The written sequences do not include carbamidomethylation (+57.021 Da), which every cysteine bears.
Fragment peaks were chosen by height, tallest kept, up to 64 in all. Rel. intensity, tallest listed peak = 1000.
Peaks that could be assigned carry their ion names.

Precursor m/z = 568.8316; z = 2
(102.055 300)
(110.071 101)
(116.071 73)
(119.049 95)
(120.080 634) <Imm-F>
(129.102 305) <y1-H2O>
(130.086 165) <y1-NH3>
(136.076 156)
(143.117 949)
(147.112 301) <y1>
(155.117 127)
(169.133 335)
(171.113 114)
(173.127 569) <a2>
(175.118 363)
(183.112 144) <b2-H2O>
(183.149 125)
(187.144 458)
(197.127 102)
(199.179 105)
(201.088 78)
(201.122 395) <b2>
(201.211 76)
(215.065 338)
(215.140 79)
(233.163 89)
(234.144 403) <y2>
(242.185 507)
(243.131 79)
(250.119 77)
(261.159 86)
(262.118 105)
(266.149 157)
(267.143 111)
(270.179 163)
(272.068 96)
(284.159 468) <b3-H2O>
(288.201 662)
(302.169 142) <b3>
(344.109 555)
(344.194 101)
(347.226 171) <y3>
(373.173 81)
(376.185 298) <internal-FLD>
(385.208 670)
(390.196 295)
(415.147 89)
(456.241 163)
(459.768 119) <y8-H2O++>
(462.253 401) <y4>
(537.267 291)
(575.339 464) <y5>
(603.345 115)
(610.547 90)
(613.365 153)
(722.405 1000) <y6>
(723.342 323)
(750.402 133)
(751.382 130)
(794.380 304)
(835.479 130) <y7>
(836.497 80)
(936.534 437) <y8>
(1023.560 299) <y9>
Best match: LSTLFLDISK
Assignment confidence: 99%
Could also be: nothing close
Mods: none
Chemical formula: C53H89N11O16
Monoisotopic mass: 1135.6489 Da
Share of listed intensity explained: 41%
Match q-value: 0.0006
Protein: SH3 domain-containing protein (docD, Q54PB7)
Location: 496-505
Measured neutral mass: 1135.649 Da

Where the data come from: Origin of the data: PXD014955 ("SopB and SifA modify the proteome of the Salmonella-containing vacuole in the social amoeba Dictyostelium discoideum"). The study's record names Dictyostelium discoideum and Salmonella enterica subsp. enterica serovar Typhimurium str. 14028S. The sample: fraction: gel slice 2. The peptides result from digestion with trypsin. The peptide ions were fragmented by HCD; the mass spectrometer was Q Exactive.